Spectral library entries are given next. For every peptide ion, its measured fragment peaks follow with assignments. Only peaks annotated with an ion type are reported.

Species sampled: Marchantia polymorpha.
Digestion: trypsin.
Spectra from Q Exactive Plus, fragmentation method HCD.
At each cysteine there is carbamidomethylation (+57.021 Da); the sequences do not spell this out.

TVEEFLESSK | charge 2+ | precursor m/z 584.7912
- 102.06  5 "imm. E"
- 120.08  18 "imm. F"
- 129.10  11 "y1-H2O"
- 130.09  4 "y1-NH3"
- 147.11  9 "y1"
- 173.13  100 "a2"
- 201.12  27 "b2"
- 277.12  8 "EF internal"
- 321.18  11 "y3"
- 450.22  7 "y4"
- 563.31  6 "y5"
- 710.37  11 "y6"
- 839.41  11 "y7"
- 950.45  6 "y8-H2O"
- 968.45  45 "y8"
Estimated probability: 0.99

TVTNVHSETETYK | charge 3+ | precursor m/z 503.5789
- 110.07  12 "imm. H"
- 129.10  15 "y1-H2O"
- 130.09  8 "y1-NH3"
- 136.08  12 "imm. Y"
- 147.11  15 "y1"
- 173.13  100 "a2"
- 201.12  15 "b2"
- 216.10  20 "TN internal"
- 310.18  7 "y2"
- 315.16  4 "VTN internal"
- 411.22  4 "y3"
- 452.22  4 "TNVH internal"
- 488.72  4 "y8-H2O^2+"
- 497.73  14 "y8^2+"
- 547.26  5 "y9^2+"
- 604.28  4 "y10^2+"
- 645.80  6 "y11-H2O^2+"
- 646.30  7 "y11-NH3^2+"
- 654.81  35 "y11^2+"
- 704.34  4 "y12^2+"
- 770.35  3 "y6"
- 857.39  16 "y7"
- 994.45  13 "y8"
Estimated probability: 0.99

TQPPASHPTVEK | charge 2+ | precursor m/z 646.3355
- 129.10  4 "y1-H2O"
- 130.09  3 "y1-NH3"
- 147.11  6 "y1"
- 195.11  1 "PP internal"
- 202.12  2 "a2"
- 212.10  2 "b2-H2O"
- 213.09  1 "b2-NH3"
- 230.11  29 "b2"
- 258.14  2 "y2-H2O"
- 276.16  3 "y2"
- 427.22  2 "PTVE internal"
- 483.26  14 "y9^2+"
- 490.24  5 "PPASH internal"
- 522.78  5 "y10-H2O^2+"
- 531.78  100 "y10^2+"
- 573.32  8 "y5"
- 587.30  2 "y11-NH3^2+"
- 710.38  1 "y6"
- 797.42  2 "y7"
- 965.50  12 "y9"
- 1062.56  41 "y10"
Estimated probability: 0.99

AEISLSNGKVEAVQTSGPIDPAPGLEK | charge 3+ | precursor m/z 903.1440
- 101.07  12 "imm. Q"
- 155.08  8 "GP internal"
- 173.09  11 "a2"
- 201.09  34 "b2"
- 201.12  9 "IS internal"
- 202.08  13 "SN internal"
- 276.16  8 "y2"
- 300.15  11 "VEA internal"
- 314.17  12 "b3"
- 326.17  13 "PID internal"
- 383.19  30 "b4-H2O"
- 401.20  13 "b4"
- 496.28  8 "b5-H2O"
- 518.79  25 "y10^2+"
- 543.31  80 "y5"
- 565.30  8 "PAPGLE internal"
- 600.32  12 "b12^2+"
- 711.40  100 "y7"
- 826.43  32 "y8"
- 999.54  8 "b10"
- 1036.57  44 "y10"
- 1093.59  38 "y11"
- 1128.59  10 "b11"
- 1180.62  30 "y12"
- 1199.62  19 "b12"
- 1281.66  27 "y13"
- 1298.69  17 "b13"
Estimated probability: 0.99